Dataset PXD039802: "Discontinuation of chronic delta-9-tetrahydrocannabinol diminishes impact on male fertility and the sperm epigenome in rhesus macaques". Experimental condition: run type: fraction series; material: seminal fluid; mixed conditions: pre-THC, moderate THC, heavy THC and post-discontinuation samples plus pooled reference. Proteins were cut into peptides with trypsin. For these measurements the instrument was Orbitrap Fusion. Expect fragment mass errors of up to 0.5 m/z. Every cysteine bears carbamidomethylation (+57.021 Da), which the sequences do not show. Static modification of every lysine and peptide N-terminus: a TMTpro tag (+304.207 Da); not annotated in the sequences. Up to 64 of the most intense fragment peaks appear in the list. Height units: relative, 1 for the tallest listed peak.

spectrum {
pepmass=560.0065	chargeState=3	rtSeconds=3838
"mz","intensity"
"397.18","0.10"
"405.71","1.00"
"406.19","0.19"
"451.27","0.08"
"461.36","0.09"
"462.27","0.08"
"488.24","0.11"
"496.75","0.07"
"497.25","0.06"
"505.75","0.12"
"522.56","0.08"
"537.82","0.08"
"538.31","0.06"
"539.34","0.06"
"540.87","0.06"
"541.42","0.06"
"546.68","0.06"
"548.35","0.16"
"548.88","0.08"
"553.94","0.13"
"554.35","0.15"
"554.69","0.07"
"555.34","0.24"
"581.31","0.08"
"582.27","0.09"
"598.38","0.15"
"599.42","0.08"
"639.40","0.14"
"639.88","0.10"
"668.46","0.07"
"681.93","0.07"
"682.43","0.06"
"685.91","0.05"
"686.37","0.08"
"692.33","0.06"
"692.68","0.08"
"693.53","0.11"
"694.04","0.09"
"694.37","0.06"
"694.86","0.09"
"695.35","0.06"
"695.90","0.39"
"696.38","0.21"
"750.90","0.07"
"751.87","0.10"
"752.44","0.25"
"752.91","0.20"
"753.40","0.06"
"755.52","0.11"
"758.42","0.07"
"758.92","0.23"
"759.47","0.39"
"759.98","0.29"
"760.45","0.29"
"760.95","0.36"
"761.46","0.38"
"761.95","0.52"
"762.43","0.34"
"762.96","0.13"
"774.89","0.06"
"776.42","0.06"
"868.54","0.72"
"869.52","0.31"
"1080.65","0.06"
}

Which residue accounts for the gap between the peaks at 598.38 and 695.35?
The gap equals 96.97 and corresponds to proline (P), which has a residue mass of 97.05.

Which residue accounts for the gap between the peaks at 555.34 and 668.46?
Measured gap 113.12 versus residue mass 113.08: a match to leucine or isoleucine (L/I).

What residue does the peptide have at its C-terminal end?
R, arginine.

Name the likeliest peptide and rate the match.
RHPDLSIPGLLR
Assignment confidence: confident

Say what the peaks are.
555.34 y5
668.46 y6
755.52 y7
868.54 y8
1080.65 y10
540.87 y10++
461.36 b1
598.38 b2
695.35 b3
405.71 b4++
505.75 b6++
639.40 b9++
695.90 b10++
752.44 b11++
538.31 y5-NH3
581.31 b2-NH3
869.52 y8 iso1

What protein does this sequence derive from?
Afamin (AFM, A0A5F7ZHW4), residues 361 to 372 (not unique: other genes encoding it, 1).

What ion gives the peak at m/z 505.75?
The identity of the m/z 505.75 peak is b6++: the first 6 residues (RHPDLS), charge 2+.